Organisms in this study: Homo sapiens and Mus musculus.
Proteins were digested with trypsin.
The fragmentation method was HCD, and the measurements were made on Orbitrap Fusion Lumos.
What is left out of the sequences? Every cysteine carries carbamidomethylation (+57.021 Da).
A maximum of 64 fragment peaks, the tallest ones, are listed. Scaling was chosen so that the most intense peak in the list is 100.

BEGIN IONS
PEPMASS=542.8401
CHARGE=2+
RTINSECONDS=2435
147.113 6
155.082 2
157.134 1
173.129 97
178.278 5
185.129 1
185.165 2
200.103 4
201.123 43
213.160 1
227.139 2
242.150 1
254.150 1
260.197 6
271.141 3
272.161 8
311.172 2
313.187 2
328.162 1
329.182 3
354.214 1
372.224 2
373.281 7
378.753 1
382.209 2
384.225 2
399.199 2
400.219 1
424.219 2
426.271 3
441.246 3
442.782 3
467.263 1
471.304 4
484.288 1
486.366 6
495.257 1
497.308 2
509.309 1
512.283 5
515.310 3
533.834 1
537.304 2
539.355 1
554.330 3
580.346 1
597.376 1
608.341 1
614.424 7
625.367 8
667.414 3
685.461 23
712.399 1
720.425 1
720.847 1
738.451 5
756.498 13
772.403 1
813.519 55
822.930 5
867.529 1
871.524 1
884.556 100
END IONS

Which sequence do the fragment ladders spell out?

For precursor m/z 542.8401 and charge 2+: neutral mass 1083.666 Da.

y ions read from the C-terminal end; the starting point is water plus a proton (19.018):
y1 147.113: +128.095 = K
y2 260.197: +113.084 = L/I
y3 373.281: +113.084 = L/I
y4 486.366: +113.085 = L/I
y5 614.424: +128.058 = Q
y6 685.461: +71.037 = A
y7 756.498: +71.037 = A
y8 813.519: +57.021 = G
y9 884.556: +71.037 = A
Taking the last y ion from MH+ leaves 200.12 = a gap (could be L/I + S, or T + V, in either order)

b ladder, read from the N-terminal end, beginning with a proton (1.007):
b2 201.123: +200.116 = a gap (could be L/I + S, or T + V, in either order)
b3 272.161: +71.038 = A
b4 329.182: +57.021 = G
b5 400.219: +71.037 = A
b ion 712.399: +312.180 = a gap, not read here
Gap between the last b ion and the whole peptide (MH+, less water): 354.26 = a gap, not read here

From these steps alone: <200.116>AGAAQLLLK. Mass does not tell L from I, so L stands for either.

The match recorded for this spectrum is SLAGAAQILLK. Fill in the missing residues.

The gap of 200.116 is SL, calculated 200.116.
Whole peptide: calculated 1083.665 Da, measured 1083.666.

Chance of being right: 99%
What each peak is: 147.113 -> y1, 157.134 -> LA-CO internal, 173.129 -> a2, 185.129 -> LA internal, 200.103 -> AQ internal, 201.123 -> b2, 242.150 -> QI internal, 254.150 -> b3-H2O, 260.197 -> y2, 271.141 -> AAQ internal, 272.161 -> b3, 311.172 -> b4-H2O, 313.187 -> AQI internal, 328.162 -> GAAQ internal, 329.182 -> b4, 372.224 -> a5, 373.281 -> y3, 378.753 -> y7++, 382.209 -> b5-H2O, 384.225 -> AAQI internal, 400.219 -> b5, 426.271 -> AQIL internal, 442.782 -> y9++, 486.366 -> y4, 533.834 -> p-H2O++, 614.424 -> y5, 685.461 -> y6, 712.399 -> b8, 756.498 -> y7, 813.519 -> y8, 867.529 -> y9-NH3, 884.556 -> y9